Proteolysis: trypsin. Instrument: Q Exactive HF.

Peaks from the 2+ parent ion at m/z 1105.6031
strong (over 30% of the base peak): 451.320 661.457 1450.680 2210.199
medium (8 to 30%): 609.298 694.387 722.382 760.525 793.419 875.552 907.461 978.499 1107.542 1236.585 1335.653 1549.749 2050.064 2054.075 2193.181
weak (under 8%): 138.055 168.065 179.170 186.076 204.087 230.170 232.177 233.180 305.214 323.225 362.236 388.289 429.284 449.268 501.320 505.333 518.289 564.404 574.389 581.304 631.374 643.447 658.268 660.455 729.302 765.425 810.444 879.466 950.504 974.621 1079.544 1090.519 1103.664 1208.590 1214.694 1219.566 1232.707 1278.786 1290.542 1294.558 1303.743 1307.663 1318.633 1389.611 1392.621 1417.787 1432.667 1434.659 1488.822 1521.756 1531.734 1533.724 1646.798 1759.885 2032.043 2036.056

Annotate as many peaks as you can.
451.320 -> y1 +K(tmtpro); 564.404 -> y2 +I; 661.457 -> y3 +P; 760.525 -> y4 +V; 875.552 -> y5 +D; 974.621 -> y6 +V; 1103.664 -> y7 +E; 1232.707 -> y8 +E; 1303.743 -> y9 +A; 1417.787 -> y10 +N; 1488.822 -> y11 +A; 362.236 -> b1 +(tmtpro)-G; 449.268 -> b2 +S; 609.298 -> b3 +C(cam); 722.382 -> b4 +I; 793.419 -> b5 +A; 907.461 -> b6 +N; 978.499 -> b7 +A; 1107.542 -> b8 +E; 1236.585 -> b9 +E; 1335.653 -> b10 +V; 1450.680 -> b11 +D; 1549.749 -> b12 +V; 1646.798 -> b13 +P; 1759.885 -> b14 +I; 643.447 -> y3-18; 1214.694 -> y8-18; 1090.519 -> b8-17; 1219.566 -> b9-17; 1318.633 -> b10-17; 1432.667 -> b11-18; 1531.734 -> b12-18; 581.304 -> a3; 694.387 -> a4; 765.425 -> a5; 879.466 -> a6; 950.504 -> a7; 1079.544 -> a8; 1208.590 -> a9; 1307.663 -> a10; 1521.756 -> a12; 2210.199 -> precursor; 305.214 -> tag ion

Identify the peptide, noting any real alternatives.
(tmtpro)-GSC(cam)IANAEEVDVPIK(tmtpro) (high, 99%)

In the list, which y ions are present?
y1, y2, y3, y4, y5, y6, y7, y8, y9, y10 and y11.

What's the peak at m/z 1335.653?
m/z 1335.653 is b10: the first 10 residues (GSCIANAEEV), charge 1+.

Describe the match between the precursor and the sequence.
The error is +0.3 ppm, given a calculated m/z of 1105.6028.